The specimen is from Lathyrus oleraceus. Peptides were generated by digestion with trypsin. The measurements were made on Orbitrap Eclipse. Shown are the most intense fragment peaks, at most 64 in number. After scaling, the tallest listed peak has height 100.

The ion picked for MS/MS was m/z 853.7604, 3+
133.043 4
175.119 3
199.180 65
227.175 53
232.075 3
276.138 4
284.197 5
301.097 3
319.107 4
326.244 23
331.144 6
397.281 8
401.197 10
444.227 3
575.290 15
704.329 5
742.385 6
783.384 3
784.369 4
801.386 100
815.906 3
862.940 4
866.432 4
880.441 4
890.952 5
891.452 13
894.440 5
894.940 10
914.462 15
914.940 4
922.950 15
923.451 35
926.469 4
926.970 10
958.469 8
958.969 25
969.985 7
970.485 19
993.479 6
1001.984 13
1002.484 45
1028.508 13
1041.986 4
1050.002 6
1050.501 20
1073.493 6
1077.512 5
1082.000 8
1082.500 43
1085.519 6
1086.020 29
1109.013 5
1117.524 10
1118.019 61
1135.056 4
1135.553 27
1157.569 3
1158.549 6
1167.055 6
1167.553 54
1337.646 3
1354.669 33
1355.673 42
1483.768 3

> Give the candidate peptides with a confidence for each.
IIVAC[+57.0215]SAGGTM[+15.9949]KPTQNLPEGQQSR
Certainty: very high, 99%

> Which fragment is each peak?
133.043 (imm C(cam)), 175.119 (y1), 199.180 (a2), 227.175 (b2), 232.075 (int AC[+57.0215]), 276.138 (int M[+15.9949]K), 284.197 (int IVA), 301.097 (int AC[+57.0215]S-H2O), 319.107 (int AC[+57.0215]S), 326.244 (b3), 331.144 (int VAC[+57.0215]), 397.281 (b4), 401.197 (y7²⁺), 444.227 (int IVAC[+57.0215]), 575.290 (y5), 704.329 (y6), 801.386 (y7), 890.952 (y17-CH4SO²⁺), 894.440 (y16²⁺), 894.940 (y16²⁺ M+1), 914.462 (y8), 922.950 (y17²⁺), 926.469 (y18-CH4SO²⁺), 958.469 (y18²⁺), 969.985 (y19-CH4SO²⁺), 993.479 (y19-NH3²⁺), 1001.984 (y19²⁺), 1028.508 (y9), 1050.002 (y20-CH4SO²⁺), 1073.493 (y20-NH3²⁺), 1077.512 (b11), 1082.000 (y20²⁺), 1085.519 (y21-CH4SO²⁺), 1109.013 (y21-NH3²⁺), 1117.524 (y21²⁺), 1135.056 (y22-CH4SO²⁺), 1158.549 (y22-NH3²⁺), 1167.055 (y22²⁺), 1337.646 (y12-NH3), 1354.669 (y12), 1355.673 (y12 M+1)